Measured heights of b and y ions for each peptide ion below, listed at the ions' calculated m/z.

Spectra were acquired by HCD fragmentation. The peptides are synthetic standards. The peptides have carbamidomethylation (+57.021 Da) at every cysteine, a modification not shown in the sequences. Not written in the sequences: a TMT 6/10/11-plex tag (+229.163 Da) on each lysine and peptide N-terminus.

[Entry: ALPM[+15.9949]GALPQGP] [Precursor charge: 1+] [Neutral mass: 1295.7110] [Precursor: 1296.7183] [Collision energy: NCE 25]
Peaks
301.207: 2 b1
398.203: 13 y4
414.291: 13 b2
511.287: 3 y5
658.380: 4 b4
715.401: 2 b5
786.438: 18 b6
883.434: 29 y9
899.522: 100 b7
996.518: 6 y10
1124.634: 12 b9
1181.655: 11 b10

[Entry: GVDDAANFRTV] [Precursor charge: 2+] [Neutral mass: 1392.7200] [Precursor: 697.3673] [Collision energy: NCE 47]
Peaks
118.086: 3 y1
219.134: 12 y2
287.192: 35 b1
375.235: 7 y3
386.260: 19 b2
501.287: 35 b3
522.303: 6 y4
588.304: 1 b9²⁺
616.314: 100 b4
636.346: 3 y5
687.351: 42 b5
707.383: 2 y6
758.388: 20 b6
778.421: 23 y7
872.431: 15 b7
893.448: 10 y8
1008.474: 2 y9
1019.500: 3 b8

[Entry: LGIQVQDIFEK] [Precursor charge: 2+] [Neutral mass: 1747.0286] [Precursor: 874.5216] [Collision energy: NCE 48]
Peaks
343.254: 54 b1
376.276: 32 y1
400.276: 100 b2
505.318: 10 y2
513.360: 36 b3
641.418: 30 b4
652.387: 8 y3
740.487: 5 b5
765.471: 4 y4
868.545: 2 b6
880.498: 1 y5
983.572: 9 b7

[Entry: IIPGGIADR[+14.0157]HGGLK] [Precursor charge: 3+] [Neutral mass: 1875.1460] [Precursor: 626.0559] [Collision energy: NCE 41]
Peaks
343.254: 100 b1
370.734: 16 y5²⁺
376.276: 21 y1
455.793: 28 y6²⁺
456.338: 45 b2
489.360: 9 y2
546.381: 9 y3
568.853: 3 b9²⁺
603.403: 39 y4
633.878: 3 y10²⁺
662.388: 5 y11²⁺
667.434: 7 b5
710.915: 56 y12²⁺
740.462: 25 y5
767.457: 16 y13²⁺
780.518: 4 b6
966.582: 6 b8
1420.822: 7 y12

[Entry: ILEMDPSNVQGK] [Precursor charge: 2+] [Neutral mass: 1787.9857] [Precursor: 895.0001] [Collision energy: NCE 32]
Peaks
343.254: 37 b1
376.276: 9 y1
433.297: 23 y2
456.338: 20 b2
561.356: 20 y3
585.381: 31 b3
660.424: 9 y4
716.421: 11 b4
774.467: 6 y5
831.448: 94 b5
861.499: 3 y6
958.552: 100 y7
1073.579: 11 y8
1129.576: 6 b8
1204.619: 9 y9
1228.645: 6 b9
1333.662: 9 y10
1356.703: 3 b10
1446.746: 11 y11

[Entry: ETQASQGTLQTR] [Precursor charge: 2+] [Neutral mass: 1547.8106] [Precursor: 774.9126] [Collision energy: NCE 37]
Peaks
175.119: 56 y1
276.167: 12 y2
359.213: 69 b1
404.225: 6 y3
460.260: 25 b2
588.319: 56 b3
659.356: 44 b4
675.378: 25 y6
746.388: 38 b5
803.437: 12 y7
874.447: 31 b6
890.469: 44 y8
931.468: 31 b7
961.506: 56 y9
1032.516: 50 b8
1089.565: 38 y10
1145.600: 25 b9
1190.612: 100 y11
1273.659: 19 b10